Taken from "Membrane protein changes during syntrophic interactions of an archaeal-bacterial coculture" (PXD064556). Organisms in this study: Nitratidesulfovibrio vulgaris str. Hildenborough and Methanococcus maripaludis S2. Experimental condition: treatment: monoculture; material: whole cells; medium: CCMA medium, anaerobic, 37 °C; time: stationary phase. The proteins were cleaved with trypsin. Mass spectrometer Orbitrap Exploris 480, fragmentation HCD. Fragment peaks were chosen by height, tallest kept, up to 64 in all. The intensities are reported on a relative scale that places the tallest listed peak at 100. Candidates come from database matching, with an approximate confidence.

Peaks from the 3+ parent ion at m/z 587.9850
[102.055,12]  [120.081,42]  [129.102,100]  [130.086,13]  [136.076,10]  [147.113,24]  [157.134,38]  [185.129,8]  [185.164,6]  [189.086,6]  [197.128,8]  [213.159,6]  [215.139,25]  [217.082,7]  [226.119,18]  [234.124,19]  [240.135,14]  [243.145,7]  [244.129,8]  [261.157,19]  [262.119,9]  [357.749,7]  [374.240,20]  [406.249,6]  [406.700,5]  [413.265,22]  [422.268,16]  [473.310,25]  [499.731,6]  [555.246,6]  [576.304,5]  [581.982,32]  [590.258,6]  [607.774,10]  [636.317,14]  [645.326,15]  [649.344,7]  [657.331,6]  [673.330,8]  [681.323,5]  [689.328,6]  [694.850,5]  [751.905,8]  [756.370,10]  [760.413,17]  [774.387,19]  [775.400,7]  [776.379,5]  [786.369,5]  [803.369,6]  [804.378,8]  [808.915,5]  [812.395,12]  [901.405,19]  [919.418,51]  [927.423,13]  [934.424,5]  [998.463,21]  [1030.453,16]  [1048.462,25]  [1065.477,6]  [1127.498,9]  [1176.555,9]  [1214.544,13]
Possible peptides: {"ELFREEDEKIVLNK": "99%"}
PTMs: none
Theoretical neutral mass: 1760.9309 Da
Precursor error: +1.3 ppm
Intensity explained: 62%
Bond coverage: 8 of 13
Protein's organism: Methanococcus maripaludis
Order not shown by the fragments: E1-L2, F3-D7
What each peak is:
[102.055,12] [a1]  [120.081,42] [Imm-F]  [129.102,100] [y1-18]  [130.086,13] [y1-17]  [136.076,10] [none]  [147.113,24] [y1]  [157.134,38] [none]  [185.129,8] [none]  [185.164,6] [internal IV-28]  [189.086,6] [none]  [197.128,8] [none]  [213.159,6] [internal IV]  [215.139,25] [a2]  [217.082,7] [none]  [226.119,18] [none]  [234.124,19] [none]  [240.135,14] [none]  [243.145,7] [y2-18]  [244.129,8] [y2-17]  [261.157,19] [y2]  [262.119,9] [none]  [357.749,7] [y6^2]  [374.240,20] [y3]  [406.249,6] [none]  [406.700,5] [none]  [413.265,22] [y7-18^2]  [422.268,16] [y7^2]  [473.310,25] [y4]  [499.731,6] [none]  [555.246,6] [none]  [576.304,5] [none]  [581.982,32] [precursor-18^3]  [590.258,6] [none]  [607.774,10] [none]  [636.317,14] [b10-18^2]  [645.326,15] [b10^2]  [649.344,7] [none]  [657.331,6] [b5-18]  [673.330,8] [none]  [681.323,5] [none]  [689.328,6] [none]  [694.850,5] [b11^2]  [751.905,8] [y12-17^2]  [756.370,10] [none]  [760.413,17] [y12^2]  [774.387,19] [none]  [775.400,7] [none]  [776.379,5] [none]  [786.369,5] [none]  [803.369,6] [none]  [804.378,8] [none]  [808.915,5] [none]  [812.395,12] [none]  [901.405,19] [b7-18]  [919.418,51] [b7]  [927.423,13] [none]  [934.424,5] [none]  [998.463,21] [none]  [1030.453,16] [b8-18]  [1048.462,25] [b8]  [1065.477,6] [none]  [1127.498,9] [none]  [1176.555,9] [b9]  [1214.544,13] [none]